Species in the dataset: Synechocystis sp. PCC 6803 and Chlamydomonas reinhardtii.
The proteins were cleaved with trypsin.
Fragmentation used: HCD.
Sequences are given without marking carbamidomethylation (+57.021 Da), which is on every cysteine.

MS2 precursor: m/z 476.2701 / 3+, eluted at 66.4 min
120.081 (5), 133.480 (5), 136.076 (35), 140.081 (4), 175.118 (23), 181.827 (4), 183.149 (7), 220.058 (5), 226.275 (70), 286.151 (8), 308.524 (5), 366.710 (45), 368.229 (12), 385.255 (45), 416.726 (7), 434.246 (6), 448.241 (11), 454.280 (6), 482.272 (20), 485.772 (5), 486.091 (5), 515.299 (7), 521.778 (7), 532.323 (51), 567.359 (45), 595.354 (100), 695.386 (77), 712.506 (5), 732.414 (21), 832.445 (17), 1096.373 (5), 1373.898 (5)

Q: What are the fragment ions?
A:
y1+	175.118
y3+	385.255
y4+	532.323
y5+	695.386
y6+	832.445
y6++	416.726
b2+	286.151
b4+	482.272
b5+	595.354
b6+	732.414
b6++	366.710
b7++	448.241
b8++	521.778
y3-NH3+	368.229
y4-NH3+	515.299
a4+	454.280
a5+	567.359
F immonium	120.081
Y immonium	136.076

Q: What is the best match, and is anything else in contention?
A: (+42.01)-SRPVIHYFPIR, confident

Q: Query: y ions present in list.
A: y1, y3, y4, y5 and y6.

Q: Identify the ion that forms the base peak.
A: m/z 595.354 is due to b5+, that is, the first 5 residues (SRPVI), charge 1+.